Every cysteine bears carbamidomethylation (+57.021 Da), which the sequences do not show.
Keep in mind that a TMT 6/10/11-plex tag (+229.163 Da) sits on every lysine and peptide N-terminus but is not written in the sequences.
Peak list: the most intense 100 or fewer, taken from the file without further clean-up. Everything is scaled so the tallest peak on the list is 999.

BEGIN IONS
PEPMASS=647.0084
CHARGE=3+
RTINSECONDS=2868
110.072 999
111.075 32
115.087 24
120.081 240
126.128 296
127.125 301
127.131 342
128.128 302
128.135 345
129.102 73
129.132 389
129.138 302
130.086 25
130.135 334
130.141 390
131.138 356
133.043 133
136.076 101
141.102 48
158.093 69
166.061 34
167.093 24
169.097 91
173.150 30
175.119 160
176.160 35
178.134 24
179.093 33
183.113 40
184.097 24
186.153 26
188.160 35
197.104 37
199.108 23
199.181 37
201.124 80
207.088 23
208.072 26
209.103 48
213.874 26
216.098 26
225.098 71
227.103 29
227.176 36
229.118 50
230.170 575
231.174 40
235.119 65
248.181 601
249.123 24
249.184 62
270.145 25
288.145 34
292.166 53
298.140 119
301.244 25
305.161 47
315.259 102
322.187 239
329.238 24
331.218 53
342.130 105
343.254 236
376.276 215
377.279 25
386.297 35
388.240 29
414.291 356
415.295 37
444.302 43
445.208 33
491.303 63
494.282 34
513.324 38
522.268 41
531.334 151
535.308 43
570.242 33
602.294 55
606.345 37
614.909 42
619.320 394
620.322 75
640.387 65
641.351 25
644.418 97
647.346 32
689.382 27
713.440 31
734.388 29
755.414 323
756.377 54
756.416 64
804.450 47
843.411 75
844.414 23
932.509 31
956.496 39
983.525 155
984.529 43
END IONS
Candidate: IAPEDIDLSHPAEFR
Probability: 99%
Precursor error: -0.8 ppm; Share of listed intensity explained: 76%; Cleavages seen: 11 of 14; Taxon: Plasmodium falciparum; Order not fixed by the main ion series: P3-E4, I6-D7, A12-E13
Annotated peaks: 110.072 = Imm-H, 111.075 = Imm-H 13C, 120.081 = Imm-F, 126.128 = tag reporter, 127.125 = tag reporter, 127.131 = tag reporter, 128.128 = tag reporter, 128.135 = tag reporter, 129.132 = tag reporter, 129.138 = tag reporter, 130.135 = tag reporter, 130.141 = tag reporter, 131.138 = tag reporter, 141.102 = internal-AP-CO, 158.093 = y1-NH3, 169.097 = internal-AP, 175.119 = y1, 183.113 = internal-LS-H2O, 197.104 = internal-SH-CO, 199.108 = internal-PE-CO, 201.124 = internal-LS, 207.088 = internal-SH-H2O, 225.098 = internal-SH, 227.103 = internal-PE, 229.118 = internal-DI, 230.170 = tag ion, 231.174 = tag ion 13C, 235.119 = internal-HP, 298.140 = internal-APE, 305.161 = y2-NH3, 315.259 = a1, 322.187 = y2, 342.130 = internal-PED, 343.254 = b1, 386.297 = a2, 414.291 = b2, 415.295 = b2 13C, 445.208 = internal-PAEF, 522.268 = y4, 570.242 = internal-PEDID, 602.294 = y5-NH3, 619.320 = y5, 620.322 = y5 13C, 640.387 = b4, 755.414 = b5, 756.377 = y6, 756.416 = b5 13C, 843.411 = y7, 844.414 = y7 13C, 956.496 = y8, 983.525 = b7, 984.529 = b7 13C

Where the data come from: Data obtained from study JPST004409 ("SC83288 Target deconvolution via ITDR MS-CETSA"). Organism of origin: Plasmodium falciparum. Sample details: run type: fraction series; material: live cells; treatment: SC83288 dose series and vehicle (DMSO); thermal challenge temperature: 37 °C; TMT channels: 10-point SC83288 concentration range and DMSO; fraction: 8. Protease: trypsin. Fragmentation by HCD; spectra measured on Q Exactive.